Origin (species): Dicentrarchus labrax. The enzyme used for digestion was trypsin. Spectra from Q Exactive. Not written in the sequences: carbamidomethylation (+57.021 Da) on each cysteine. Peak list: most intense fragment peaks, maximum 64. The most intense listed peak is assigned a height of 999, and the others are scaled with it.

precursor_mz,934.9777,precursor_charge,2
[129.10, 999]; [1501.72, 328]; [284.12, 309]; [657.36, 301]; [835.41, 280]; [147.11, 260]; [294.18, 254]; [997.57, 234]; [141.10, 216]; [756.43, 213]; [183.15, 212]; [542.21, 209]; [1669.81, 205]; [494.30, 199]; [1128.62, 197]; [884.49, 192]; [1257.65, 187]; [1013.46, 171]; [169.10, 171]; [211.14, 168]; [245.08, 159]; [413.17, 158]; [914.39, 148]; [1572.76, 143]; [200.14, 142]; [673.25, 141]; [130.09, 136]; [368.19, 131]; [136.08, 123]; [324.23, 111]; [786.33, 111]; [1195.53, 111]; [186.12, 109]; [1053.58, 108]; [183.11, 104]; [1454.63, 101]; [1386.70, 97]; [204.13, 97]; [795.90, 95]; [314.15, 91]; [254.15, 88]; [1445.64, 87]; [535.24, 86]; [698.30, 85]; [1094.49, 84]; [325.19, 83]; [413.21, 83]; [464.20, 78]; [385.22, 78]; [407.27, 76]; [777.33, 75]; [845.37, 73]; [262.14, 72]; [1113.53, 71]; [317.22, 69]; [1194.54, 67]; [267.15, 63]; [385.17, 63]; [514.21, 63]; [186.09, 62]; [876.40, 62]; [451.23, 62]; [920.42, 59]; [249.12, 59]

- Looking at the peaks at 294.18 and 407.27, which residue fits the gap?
  The two peaks differ by 113.09; this matches leucine or isoleucine (L/I), residue mass 113.08.

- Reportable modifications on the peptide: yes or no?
  Modifications to report: none.

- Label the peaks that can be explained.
  147.11 -> y1 +K, 294.18 -> y2 +F, 407.27 -> y3 +L, 494.30 -> y4 +S, 657.36 -> y5 +Y, 756.43 -> y6 +V, 884.49 -> y7 +Q, 997.57 -> y8 +L, 1128.62 -> y9 +M, 1257.65 -> y10 +E, 1386.70 -> y11 +E, 1501.72 -> y12 +D, 1572.76 -> y13 +A, 1669.81 -> y14 +P, 835.41 -> y14++, 200.14 -> b2 +AK, 1113.53 -> b10, 129.10 -> y1-H2O, 130.09 -> y1-NH3, 183.11 -> b2-NH3, 141.10 -> internal PA-CO, 169.10 -> internal PA, 245.08 -> internal DE, 284.12 -> internal PAD, 413.17 -> internal PADE, 542.21 -> internal PADEE, 673.25 -> internal PADEEM, 136.08 -> immonium Y

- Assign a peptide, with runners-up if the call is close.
  AKPADEEMLQVYSLFK (confident, 99%)
Probably mixed in: AGANVMQTFTFYASDDK [z=2] - 262.14 -> y2, 314.15 -> b4, 413.21 -> b5, 464.20 -> y4, 535.24 -> y5, 698.30 -> y6, 845.37 -> y7, 1194.54 -> y10